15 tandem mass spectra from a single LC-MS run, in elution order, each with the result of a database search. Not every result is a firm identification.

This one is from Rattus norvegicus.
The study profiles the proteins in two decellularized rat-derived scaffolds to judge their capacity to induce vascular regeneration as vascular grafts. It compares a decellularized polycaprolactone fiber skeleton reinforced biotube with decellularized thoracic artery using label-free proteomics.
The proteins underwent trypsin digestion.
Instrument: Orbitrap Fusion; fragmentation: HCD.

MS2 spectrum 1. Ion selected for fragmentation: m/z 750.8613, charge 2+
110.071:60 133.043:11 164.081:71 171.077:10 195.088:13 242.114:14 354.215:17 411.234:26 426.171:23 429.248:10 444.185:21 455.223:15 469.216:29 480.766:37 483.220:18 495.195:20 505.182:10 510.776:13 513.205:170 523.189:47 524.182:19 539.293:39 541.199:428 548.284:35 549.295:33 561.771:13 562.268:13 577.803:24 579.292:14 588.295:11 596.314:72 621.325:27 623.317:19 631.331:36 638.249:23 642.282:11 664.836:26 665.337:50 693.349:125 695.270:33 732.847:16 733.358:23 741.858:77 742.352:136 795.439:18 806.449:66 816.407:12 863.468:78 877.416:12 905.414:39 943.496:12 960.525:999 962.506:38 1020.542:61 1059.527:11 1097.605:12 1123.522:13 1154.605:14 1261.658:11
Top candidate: DGSSGHPGPIGPP(ox)GPR
How sure: leaning
Peak annotations:
539.293	y5
596.314	y6 +G
806.449	y8 +PI
863.468	y9 +G
960.525	y10 +P
480.766	y10^2
549.295	y11^2 +H
1154.605	y12 +G
577.803	y12^2
621.325	y13^2 +S
664.836	y14^2 +S
693.349	y15^2 +G
541.199	b6
638.249	b7 +P
695.270	b8 +G
905.414	b10 +PI
579.292	y6-17
943.496	y10-17
523.189	b6-18
513.205	a6
877.416	a10
741.858	prec-18^2
742.352	prec-17^2
171.077	int P(ox)G
195.088	int GH
110.071	imm(H)

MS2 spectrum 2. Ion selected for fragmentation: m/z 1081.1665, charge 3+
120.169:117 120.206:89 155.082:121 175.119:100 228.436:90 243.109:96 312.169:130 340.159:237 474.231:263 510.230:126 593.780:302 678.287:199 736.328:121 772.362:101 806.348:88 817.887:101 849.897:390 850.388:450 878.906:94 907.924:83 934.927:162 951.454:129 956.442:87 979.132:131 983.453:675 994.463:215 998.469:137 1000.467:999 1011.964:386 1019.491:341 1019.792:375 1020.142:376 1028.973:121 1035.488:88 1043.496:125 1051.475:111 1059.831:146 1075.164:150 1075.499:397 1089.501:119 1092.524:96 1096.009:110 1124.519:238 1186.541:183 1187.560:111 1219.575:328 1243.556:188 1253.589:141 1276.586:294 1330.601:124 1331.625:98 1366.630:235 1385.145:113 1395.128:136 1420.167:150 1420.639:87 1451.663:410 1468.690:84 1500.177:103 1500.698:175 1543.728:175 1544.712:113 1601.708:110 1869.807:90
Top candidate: GGAGPP(ox)GP(ox)EGGKGPAGPP(ox)GPP(ox)GTSGPP(ox)GLQGM(ox)P(ox)GER
How sure: tentative
Competing matches: GGAGPP(ox)GPEGGKGP(ox)AGPP(ox)GPP(ox)GTSGPP(ox)GLQGM(ox)P(ox)GER (doubtful)
Too few site-determining ions to place the modification firmly.
Peak annotations (best match):
175.119	y1 +R
474.231	y4 +P(ox)GE
678.287	y6 +GM(ox)
806.348	y7 +Q
1089.501	y10 +P(ox)GL
1186.541	y11 +P
593.780	y11^2
1243.556	y12 +G
1330.601	y13 +S
1601.708	y16 +P(ox)GT
849.897	y17^2 +P
934.927	y19^2 +P(ox)G
983.453	y20^2 +P
1011.964	y21^2 +G
1096.009	y23^2 +PA
1124.519	y24^2 +G
1366.630	y29^2
1395.128	y30^2 +G
1451.663	y31^2 +P(ox)
1500.177	y32^2 +P
243.109	b4
340.159	b5 +P
510.230	b7 +P(ox)G
994.463	b12
1051.475	b13 +G
1219.575	b15 +PA
1276.586	b16 +G
1543.728	b19 +PP(ox)G
772.362	b19^2
956.442	b23^2
736.328	y15-17^2
817.887	y17-64^2
951.454	y20-64^2
1092.524	y24-64^2
1468.690	b18-18
312.169	a5
1059.831	prec-64^3
1075.164	prec-18^3
1075.499	prec-17^3
155.082	int GP

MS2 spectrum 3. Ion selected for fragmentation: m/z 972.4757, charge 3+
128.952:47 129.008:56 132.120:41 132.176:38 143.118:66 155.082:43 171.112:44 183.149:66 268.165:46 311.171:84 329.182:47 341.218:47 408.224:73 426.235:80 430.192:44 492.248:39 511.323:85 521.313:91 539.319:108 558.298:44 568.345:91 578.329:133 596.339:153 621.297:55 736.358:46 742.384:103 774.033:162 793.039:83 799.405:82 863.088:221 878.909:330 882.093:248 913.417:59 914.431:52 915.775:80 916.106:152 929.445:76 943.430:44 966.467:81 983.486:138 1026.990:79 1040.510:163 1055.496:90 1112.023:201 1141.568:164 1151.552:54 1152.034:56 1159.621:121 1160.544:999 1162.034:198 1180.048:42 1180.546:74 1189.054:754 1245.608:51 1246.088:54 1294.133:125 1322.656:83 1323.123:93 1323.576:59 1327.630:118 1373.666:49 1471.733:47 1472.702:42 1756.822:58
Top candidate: unknown

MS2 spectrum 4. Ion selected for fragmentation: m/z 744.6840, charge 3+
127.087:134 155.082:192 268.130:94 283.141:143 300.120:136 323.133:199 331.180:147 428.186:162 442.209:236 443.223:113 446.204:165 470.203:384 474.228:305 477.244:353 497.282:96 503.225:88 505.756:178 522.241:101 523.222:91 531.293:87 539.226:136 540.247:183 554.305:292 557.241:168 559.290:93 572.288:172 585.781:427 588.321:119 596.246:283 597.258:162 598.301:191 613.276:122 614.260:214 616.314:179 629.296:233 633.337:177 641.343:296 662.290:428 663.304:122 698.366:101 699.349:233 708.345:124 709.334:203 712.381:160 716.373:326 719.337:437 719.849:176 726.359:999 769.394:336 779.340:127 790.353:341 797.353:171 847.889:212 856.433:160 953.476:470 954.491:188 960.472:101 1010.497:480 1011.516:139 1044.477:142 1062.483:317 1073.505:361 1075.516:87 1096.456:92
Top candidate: GPAGPP(ox)GPP(ox)GTSGPP(ox)GLQGMP(ox)GER
How sure: doubtful
Peak annotations:
474.228	y4
662.290	y6 +GM
790.353	y7 +Q
960.472	y9 +GL
1073.505	y10 +P(ox)
585.781	y11^2 +P
708.345	y14^2 +TSG
155.082	b2 +GP
283.141	b4 +AG
1062.483	b13
323.133	y6-17^2
443.223	y8-18^2
629.296	b8-18
1044.477	b13-18
127.087	a2
268.130	int GPP(ox)
300.120	int P(ox)GE

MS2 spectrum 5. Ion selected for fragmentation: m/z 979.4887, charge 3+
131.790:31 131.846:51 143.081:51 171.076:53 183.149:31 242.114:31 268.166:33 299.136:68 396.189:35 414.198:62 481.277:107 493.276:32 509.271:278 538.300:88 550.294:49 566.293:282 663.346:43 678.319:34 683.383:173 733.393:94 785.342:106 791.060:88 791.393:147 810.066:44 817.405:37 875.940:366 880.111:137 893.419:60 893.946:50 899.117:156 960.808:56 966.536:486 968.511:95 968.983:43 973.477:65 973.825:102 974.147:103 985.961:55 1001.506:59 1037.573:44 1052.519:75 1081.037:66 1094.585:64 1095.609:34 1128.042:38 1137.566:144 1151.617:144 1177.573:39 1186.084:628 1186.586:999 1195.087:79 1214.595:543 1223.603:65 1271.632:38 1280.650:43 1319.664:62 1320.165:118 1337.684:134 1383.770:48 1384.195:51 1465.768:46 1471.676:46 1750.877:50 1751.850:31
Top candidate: GP(ox)AGPIGPP(ox)GPAGQP(ox)GDKGEGGAP(ox)GLP(ox)GIAGPR
How sure: leaning
Peak annotations:
683.383	y7
966.536	y10 +P(ox)GL
1037.573	y11 +A
1094.585	y12 +G
1151.617	y13 +G
1280.650	y14 +E
1337.684	y15 +G
1465.768	y16 +K
733.393	y16^2
1750.877	y19 +P(ox)GD
875.940	y19^2
1052.519	y23^2
1081.037	y24^2 +G
1137.566	y25^2 +P(ox)
1186.084	y26^2 +P
1214.595	y27^2 +G
1319.664	y29^2 +PI
899.117	y30^3 +G
171.076	b2 +GP(ox)
242.114	b3 +A
299.136	b4 +G
396.189	b5 +P
509.271	b6 +I
566.293	b7 +G
663.346	b8 +P
1001.506	b12
1186.586	b14 +GQ
1471.676	b17 +P(ox)GD
893.419	b20^2 +KGE
985.961	b23^2 +GGA
1177.573	y26-17^2
791.393	b18-18^2
143.081	a2
481.277	a6
538.300	a7
973.477	prec-18^3
973.825	prec-17^3
268.166	int GPI
414.198	int P(ox)GDK
1320.165	y29^2 isotope

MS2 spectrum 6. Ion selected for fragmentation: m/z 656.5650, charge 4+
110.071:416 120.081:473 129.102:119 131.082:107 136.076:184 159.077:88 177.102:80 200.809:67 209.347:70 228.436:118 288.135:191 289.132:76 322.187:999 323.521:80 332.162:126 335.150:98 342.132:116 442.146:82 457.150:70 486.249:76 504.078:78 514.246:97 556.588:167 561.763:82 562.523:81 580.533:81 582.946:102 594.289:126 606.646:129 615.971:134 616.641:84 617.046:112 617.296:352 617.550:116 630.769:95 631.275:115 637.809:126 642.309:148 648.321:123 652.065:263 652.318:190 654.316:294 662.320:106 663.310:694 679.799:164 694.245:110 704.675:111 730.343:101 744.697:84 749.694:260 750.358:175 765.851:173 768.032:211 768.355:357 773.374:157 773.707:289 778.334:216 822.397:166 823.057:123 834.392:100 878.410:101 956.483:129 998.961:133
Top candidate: GTFAHLSELHC(cam)DKLHVDPEN(deam)FR
How sure: confident
Modified residues: carbamidomethylation on C11 and deamidation on N20; Theoretical neutral mass: 2622.2285 Da; Precursor mass error: +0.9 ppm
Peak annotations:
322.187	y2 +FR
663.310	y5 +PEN(deam)
332.162	y5^2
778.334	y6 +D
765.851	y12^2
834.392	y13^2 +H
556.588	y13^3
594.289	y14^3 +L
998.961	y16^2 +SE
749.694	y18^3 +HL
773.374	y19^3 +A
822.397	y20^3 +F
617.046	y20^4
642.309	y21^4 +T
159.077	b2 +GT
514.246	b5 +FAH
956.483	b9
582.946	b15^3
615.971	b16^3 +V
654.316	b17^3 +D
768.032	b20^3 +PEN(deam)
288.135	b3-18
131.082	a2
486.249	a5
652.065	prec-18^4
652.318	prec-17^4
342.132	int DPE
110.071	imm(H)
120.081	imm(F)
773.707	y19^3 isotope

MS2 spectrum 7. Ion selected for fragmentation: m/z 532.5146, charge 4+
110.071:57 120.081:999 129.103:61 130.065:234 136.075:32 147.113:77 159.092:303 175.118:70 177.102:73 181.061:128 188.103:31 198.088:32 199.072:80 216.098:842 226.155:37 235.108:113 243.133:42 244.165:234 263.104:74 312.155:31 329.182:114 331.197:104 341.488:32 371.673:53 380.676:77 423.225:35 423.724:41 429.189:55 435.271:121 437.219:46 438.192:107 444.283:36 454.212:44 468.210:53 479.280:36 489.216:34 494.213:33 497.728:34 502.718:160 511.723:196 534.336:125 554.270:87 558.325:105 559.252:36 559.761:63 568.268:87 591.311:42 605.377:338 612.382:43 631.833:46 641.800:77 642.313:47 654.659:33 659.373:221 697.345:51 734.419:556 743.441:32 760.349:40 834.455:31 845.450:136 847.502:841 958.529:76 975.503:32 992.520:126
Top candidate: FN(deam)GGGHINHSIFWTNLSPK
How sure: confident
Modified residues: deamidation on N2; Theoretical neutral mass: 2126.0334 Da; Precursor mass error: -1.9 ppm
Peak annotations:
147.113	y1 +K
244.165	y2 +P
331.197	y3 +S
444.283	y4 +L
558.325	y5 +N
659.373	y6 +T
845.450	y7 +W
423.225	y7^2
992.520	y8 +F
263.104	b2 +FN(deam)
468.210	b9^2
511.723	b10^2 +S
341.488	b10^3
568.268	b11^2 +I
641.800	b12^2 +F
129.103	y1-18
226.155	y2-18
975.503	y8-17
502.718	b10-18^2
559.761	b11-17^2
235.108	a2
188.103	int TN-28
198.088	int TN-18
216.098	int TN
329.182	int TNL
110.071	imm(H)
120.081	imm(F)
159.092	imm(W)

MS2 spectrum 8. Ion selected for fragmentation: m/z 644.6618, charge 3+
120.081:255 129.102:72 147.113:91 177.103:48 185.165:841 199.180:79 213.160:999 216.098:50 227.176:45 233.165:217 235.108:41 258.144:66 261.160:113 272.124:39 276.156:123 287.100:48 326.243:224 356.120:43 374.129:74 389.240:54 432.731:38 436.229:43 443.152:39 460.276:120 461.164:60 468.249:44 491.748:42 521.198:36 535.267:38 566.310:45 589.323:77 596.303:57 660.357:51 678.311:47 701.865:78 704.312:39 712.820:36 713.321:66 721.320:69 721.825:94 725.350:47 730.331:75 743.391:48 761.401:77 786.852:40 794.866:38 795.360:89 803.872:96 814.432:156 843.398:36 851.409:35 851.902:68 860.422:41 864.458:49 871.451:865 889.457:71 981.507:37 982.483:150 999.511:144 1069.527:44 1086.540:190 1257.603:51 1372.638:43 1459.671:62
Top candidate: no peptide assigned

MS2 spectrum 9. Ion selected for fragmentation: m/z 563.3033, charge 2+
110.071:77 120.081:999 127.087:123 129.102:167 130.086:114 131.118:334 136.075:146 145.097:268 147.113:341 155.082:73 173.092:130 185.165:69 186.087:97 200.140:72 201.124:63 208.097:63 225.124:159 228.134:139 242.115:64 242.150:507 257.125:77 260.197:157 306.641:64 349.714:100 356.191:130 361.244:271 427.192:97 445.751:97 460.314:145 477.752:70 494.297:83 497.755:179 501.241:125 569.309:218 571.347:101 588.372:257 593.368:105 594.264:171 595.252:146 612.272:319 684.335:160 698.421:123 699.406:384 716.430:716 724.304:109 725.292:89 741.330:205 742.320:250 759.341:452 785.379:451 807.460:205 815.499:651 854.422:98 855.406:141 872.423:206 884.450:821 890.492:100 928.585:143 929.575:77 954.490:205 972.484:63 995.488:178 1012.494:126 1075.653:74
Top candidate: IQVTDFGFAK
How sure: confident
Modified residues: none; Theoretical neutral mass: 1124.5866 Da; Precursor mass error: +4.8 ppm; Specificity: one end was not made by the enzyme
Peak annotations:
147.113	y1 +K
569.309	y5
684.335	y6 +D
785.379	y7 +T
884.450	y8 +V
242.150	b2 +IQ
129.102	y1-18
130.086	y1-17
200.140	y2-18
201.124	y2-17
995.488	y9-17
497.755	y9-18^2
225.124	b2-17
120.081	imm(F)

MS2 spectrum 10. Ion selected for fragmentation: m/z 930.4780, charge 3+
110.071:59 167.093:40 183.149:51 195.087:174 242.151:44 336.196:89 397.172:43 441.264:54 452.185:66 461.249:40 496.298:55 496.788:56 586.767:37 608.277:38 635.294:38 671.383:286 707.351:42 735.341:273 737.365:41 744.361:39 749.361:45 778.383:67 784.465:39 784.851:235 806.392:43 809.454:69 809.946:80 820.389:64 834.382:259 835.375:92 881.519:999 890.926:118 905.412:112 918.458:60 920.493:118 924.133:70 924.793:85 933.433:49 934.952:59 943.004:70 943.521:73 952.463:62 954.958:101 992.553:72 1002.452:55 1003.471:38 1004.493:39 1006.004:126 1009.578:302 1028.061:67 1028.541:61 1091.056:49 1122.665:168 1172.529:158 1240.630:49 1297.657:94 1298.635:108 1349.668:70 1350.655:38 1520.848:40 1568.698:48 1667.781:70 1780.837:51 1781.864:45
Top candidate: GEAGHP(ox)GLP(ox)GPP(ox)GPP(ox)GEVIQPLPIQASR
How sure: doubtful
Peak annotations:
461.249	y4
671.383	y6 +PI
336.196	y6^2
784.465	y7 +L
881.519	y8 +P
441.264	y8^2
1009.578	y9 +Q
1122.665	y10 +I
1520.848	y14
809.454	y15^2 +P
943.004	y18^2 +PP(ox)G
1028.061	y20^2 +P(ox)G
452.185	b5
735.341	b8 +P(ox)GL
905.412	b10 +P(ox)G
1002.452	b11 +P
1172.529	b13 +P(ox)G
586.767	b13^2
635.294	b14^2 +P
1568.698	b17 +P(ox)GE
784.851	b17^2
1667.781	b18 +V
834.382	b18^2
1780.837	b19 +I
890.926	b19^2
954.958	b20^2 +Q
1003.471	b21^2 +P
992.553	y9-17
496.788	y9-17^2
707.351	a8
924.793	prec-17^3
167.093	int GH-28
195.087	int GH
242.151	int IQ
397.172	int PP(ox)GE
110.071	imm(H)

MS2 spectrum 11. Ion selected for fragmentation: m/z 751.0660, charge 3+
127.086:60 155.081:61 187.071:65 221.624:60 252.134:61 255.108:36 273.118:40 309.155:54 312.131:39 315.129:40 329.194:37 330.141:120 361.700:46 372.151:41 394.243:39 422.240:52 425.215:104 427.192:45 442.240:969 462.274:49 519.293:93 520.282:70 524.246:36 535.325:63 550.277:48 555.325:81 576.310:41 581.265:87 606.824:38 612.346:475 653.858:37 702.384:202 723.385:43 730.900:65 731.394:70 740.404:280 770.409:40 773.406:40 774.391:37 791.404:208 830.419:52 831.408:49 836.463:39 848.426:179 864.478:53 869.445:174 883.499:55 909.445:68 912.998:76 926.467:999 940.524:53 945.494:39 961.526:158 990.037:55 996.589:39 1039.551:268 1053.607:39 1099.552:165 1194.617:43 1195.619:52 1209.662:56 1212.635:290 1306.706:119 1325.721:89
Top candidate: GSQGPPGPIGPPGLIGEQGIP(ox)GPR
How sure: fairly confident
Modified residues: oxidation on P21; Theoretical neutral mass: 2250.1757 Da; Precursor mass error: +0.2 ppm
Peak annotations:
329.194	y3 +GPR
442.240	y4 +P(ox)
221.624	y4^2
555.325	y5 +I
612.346	y6 +G
740.404	y7 +Q
869.445	y8 +E
926.467	y9 +G
1039.551	y10 +I
520.282	y10^2
1209.662	y12 +GL
1306.706	y13 +P
653.858	y13^2
702.384	y14^2 +P
730.900	y15^2 +G
864.478	y18^2 +GPI
912.998	y19^2 +P
961.526	y20^2 +P
990.037	y21^2 +G
273.118	b3 +GSQ
330.141	b4 +G
427.192	b5 +P
524.246	b6 +P
581.265	b7 +G
791.404	b9 +PI
848.426	b10 +G
1099.552	b13 +PPG
1212.635	b14 +L
1325.721	b15 +I
425.215	y4-17
909.445	y9-17
255.108	b3-18
312.131	b4-18
830.419	b10-18
1194.617	b14-18
1195.619	b14-17
127.086	int GP-28
155.081	int GP
187.071	int GE
252.134	int GPP
309.155	int GPPG
315.129	int GEQ
372.151	int GEQG
422.240	int PGPIG
519.293	int PPGPIG
535.325	int PPGLIG

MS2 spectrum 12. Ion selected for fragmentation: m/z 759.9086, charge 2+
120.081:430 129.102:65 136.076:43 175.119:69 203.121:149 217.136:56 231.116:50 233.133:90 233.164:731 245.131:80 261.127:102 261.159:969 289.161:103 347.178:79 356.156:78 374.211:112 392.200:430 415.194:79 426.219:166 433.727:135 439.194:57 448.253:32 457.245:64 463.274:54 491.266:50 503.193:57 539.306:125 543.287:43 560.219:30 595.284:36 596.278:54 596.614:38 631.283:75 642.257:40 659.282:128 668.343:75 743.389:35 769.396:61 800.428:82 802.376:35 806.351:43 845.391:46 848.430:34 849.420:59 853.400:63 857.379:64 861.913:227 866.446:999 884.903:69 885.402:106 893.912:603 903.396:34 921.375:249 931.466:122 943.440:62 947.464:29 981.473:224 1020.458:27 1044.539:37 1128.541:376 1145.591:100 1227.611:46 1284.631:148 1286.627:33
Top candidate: M(ox)LITIMGTVKPNAN
How sure: tentative
Peak annotations:
415.194	y4
543.287	y5 +K
800.428	y8 +GTV
931.466	y9 +M
1044.539	y10 +I
1145.591	y11 +T
261.127	b2 +M(ox)L
374.211	b3 +I
392.200	y8-17^2
457.245	b4-18
233.133	a2

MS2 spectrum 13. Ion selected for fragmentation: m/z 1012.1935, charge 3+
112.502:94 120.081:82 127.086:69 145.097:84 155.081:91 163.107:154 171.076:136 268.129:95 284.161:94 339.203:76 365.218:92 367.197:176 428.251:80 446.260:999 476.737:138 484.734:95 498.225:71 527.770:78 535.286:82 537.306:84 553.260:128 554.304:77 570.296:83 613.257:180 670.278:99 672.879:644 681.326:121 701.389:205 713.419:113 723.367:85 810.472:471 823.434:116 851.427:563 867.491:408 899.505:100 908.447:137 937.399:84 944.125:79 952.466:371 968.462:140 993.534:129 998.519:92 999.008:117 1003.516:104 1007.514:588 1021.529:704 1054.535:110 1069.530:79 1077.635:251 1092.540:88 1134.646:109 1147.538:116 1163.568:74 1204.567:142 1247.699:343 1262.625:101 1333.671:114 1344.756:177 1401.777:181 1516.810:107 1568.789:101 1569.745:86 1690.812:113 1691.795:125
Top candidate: GIP(ox)GPVGEQGLP(ox)GAAGQDGPP(ox)GPLGPP(ox)GLP(ox)GLK
How sure: doubtful
Peak annotations:
713.419	y7
810.472	y8 +P
867.491	y9 +G
1077.635	y11 +PL
1134.646	y12 +G
1247.699	y13 +P(ox)
1344.756	y14 +P
672.879	y14^2
1401.777	y15 +G
701.389	y15^2
1516.810	y16 +D
1007.514	y22^2
284.161	b3 +GIP(ox)
537.306	b6 +GPV
723.367	b8 +GE
851.427	b9 +Q
908.447	b10 +G
1021.529	b11 +L
1262.625	b14 +P(ox)GA
1333.671	b15 +A
1690.812	b19
998.519	y22-18^2
999.008	y22-17^2
1003.516	b11-18
823.434	a9
993.534	a11
127.086	int GP-28
155.081	int GP
171.076	int P(ox)G
268.129	int P(ox)GP
365.218	int PLGP
367.197	int P(ox)GPV
535.286	int PP(ox)GPLG
553.260	int P(ox)GPVGE

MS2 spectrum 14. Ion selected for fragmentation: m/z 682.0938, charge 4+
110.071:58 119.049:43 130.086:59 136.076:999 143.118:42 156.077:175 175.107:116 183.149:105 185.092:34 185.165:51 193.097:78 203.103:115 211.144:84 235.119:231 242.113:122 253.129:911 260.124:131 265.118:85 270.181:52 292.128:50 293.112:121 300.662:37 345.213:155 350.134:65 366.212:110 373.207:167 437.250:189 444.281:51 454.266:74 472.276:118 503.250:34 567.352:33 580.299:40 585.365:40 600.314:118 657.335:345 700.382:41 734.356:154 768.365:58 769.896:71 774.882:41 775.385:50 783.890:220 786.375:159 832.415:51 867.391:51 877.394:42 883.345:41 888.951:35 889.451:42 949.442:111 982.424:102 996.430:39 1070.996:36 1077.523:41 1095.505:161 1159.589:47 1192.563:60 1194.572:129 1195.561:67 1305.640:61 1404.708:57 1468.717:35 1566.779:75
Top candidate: TTGIVLDSGDGVTHNVPIYEGYALPH
How sure: confident
Modified residues: none; Theoretical neutral mass: 2724.3395 Da; Precursor mass error: +2.4 ppm; Specificity: one end was not made by the enzyme
Peak annotations:
156.077	y1 +H
253.129	y2 +P
366.212	y3 +L
437.250	y4 +A
600.314	y5 +Y
300.662	y5^2
657.335	y6 +G
786.375	y7 +E
949.442	y8 +Y
1159.589	y10 +PI
580.299	y10^2
1070.996	y20^2
203.103	b2 +TT
260.124	b3 +G
373.207	b4 +I
472.276	b5 +V
585.365	b6 +L
700.382	b7 +D
734.356	b15^2
1566.779	b16 +V
783.890	b16^2
832.415	b17^2 +P
888.951	b18^2 +I
235.119	y2-18
768.365	y7-18
185.092	b2-18
242.113	b3-18
454.266	b5-18
567.352	b6-18
774.882	b16-18^2
775.385	b16-17^2
175.107	a2
345.213	a4
444.281	a5
183.149	int PI-28
211.144	int PI
265.118	int YE-28
270.181	int GIV
292.128	int GYA
293.112	int YE
350.134	int YEG
503.250	int PIYE
110.071	imm(H)
136.076	imm(Y)
889.451	b18^2 isotope

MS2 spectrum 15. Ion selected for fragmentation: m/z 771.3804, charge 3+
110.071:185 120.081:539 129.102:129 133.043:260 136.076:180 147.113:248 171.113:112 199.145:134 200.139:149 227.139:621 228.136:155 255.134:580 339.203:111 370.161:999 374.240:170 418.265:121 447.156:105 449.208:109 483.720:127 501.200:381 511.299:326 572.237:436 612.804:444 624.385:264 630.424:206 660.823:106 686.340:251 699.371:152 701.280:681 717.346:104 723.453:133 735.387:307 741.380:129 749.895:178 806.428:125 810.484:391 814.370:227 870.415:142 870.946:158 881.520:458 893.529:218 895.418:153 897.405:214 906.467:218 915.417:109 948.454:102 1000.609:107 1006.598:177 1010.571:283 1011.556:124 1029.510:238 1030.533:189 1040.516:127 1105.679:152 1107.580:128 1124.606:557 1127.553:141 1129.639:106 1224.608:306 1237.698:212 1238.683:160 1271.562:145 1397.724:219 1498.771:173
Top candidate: (+26)-VEDMAELTC(cam)LNEASVLHNLK
How sure: fairly confident
Modified residues: an acetaldehyde adduct on the N-terminus and carbamidomethylation on C9; Theoretical neutral mass: 2311.1188 Da; Precursor mass error: +0.2 ppm
Peak annotations:
147.113	y1 +K
374.240	y3 +NL
511.299	y4 +H
624.385	y5 +L
723.453	y6 +V
810.484	y7 +S
881.520	y8 +A
1010.571	y9 +E
1124.606	y10 +N
1237.698	y11 +L
1397.724	y12 +C(cam)
699.371	y12^2
1498.771	y13 +T
749.895	y13^2
806.428	y14^2 +L
870.946	y15^2 +E
906.467	y16^2 +A
1029.510	y18^2 +DM
255.134	b2 +(+26)-VE
370.161	b3 +D
501.200	b4 +M
572.237	b5 +A
701.280	b6 +E
814.370	b7 +L
915.417	b8 +T
129.102	y1-18
1107.580	y10-17
741.380	y13-17^2
897.405	b8-18
227.139	a2
200.139	int LN-28
228.136	int LN
447.156	int EDMA
110.071	imm(H)
133.043	imm(C(cam))